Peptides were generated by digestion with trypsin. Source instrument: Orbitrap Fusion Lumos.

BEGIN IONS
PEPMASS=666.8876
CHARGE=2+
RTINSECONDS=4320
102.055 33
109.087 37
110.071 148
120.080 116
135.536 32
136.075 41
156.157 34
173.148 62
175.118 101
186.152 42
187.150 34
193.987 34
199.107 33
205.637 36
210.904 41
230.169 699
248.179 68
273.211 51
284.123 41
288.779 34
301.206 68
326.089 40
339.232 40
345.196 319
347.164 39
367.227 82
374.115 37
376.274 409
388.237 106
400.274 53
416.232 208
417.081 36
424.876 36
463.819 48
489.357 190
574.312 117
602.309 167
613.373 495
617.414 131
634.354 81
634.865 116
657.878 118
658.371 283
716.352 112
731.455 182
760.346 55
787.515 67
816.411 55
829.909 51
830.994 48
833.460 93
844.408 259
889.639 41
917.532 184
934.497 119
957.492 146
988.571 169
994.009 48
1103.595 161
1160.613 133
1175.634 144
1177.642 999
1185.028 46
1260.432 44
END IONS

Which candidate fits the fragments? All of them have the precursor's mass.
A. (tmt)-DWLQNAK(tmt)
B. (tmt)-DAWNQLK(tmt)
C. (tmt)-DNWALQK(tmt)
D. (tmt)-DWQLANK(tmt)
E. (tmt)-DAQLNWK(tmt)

It is B, (tmt)-DAWNQLK(tmt).

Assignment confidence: high, 99%
Fragment ions:
ion	m/z
intact tag	230.169
y1	376.274
b1	345.196
parent-17^2+	658.371
b5	844.408
b2	416.232
y2	489.357
y5	917.532
y4	731.455
y6	988.571
b3	602.309
b6	957.492
y3	617.414
parent-18^2+	657.878
a3	574.312
b4	716.352
a2	388.237
a5	816.411